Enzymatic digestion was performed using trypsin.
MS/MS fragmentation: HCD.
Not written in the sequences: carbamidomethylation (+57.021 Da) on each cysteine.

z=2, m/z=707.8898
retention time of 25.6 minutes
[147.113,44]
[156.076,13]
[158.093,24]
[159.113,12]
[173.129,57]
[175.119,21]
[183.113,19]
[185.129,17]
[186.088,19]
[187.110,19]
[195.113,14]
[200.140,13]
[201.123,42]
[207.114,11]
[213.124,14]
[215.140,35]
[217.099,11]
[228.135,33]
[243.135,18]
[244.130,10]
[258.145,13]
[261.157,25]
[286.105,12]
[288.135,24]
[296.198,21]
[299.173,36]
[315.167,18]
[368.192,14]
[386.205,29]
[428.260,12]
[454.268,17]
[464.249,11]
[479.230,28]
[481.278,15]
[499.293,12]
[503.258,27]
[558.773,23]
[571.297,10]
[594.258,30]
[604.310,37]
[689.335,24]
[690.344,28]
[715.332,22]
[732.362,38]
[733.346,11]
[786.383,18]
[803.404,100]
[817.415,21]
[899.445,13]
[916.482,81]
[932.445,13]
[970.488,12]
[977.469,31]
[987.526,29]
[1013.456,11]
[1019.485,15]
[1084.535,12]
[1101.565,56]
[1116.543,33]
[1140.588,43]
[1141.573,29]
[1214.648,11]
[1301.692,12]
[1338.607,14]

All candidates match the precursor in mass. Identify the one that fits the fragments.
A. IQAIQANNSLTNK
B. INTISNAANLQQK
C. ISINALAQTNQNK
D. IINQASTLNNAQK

The answer is ISINALAQTNQNK, option C.

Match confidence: very high, 99%
Peak labels: 147.113 (y1), 158.093 (internal NA-CO), 173.129 (a2), 183.113 (b2-H2O), 185.129 (internal AL), 186.088 (internal NA), 200.140 (internal IN-CO), 201.123 (b2), 228.135 (internal IN), 244.130 (y2-NH3), 261.157 (y2), 296.198 (b3-H2O), 299.173 (internal INA), 315.167 (internal SIN), 386.205 (internal SINA), 481.278 (b5-H2O), 499.293 (b5), 503.258 (y4), 604.310 (y5), 715.332 (y6-NH3), 732.362 (y6), 786.383 (y7-NH3), 803.404 (y7), 899.445 (y8-NH3), 916.482 (y8), 970.488 (y9-NH3), 987.526 (y9), 1084.535 (y10-NH3), 1101.565 (y10), 1214.648 (y11), 1301.692 (y12)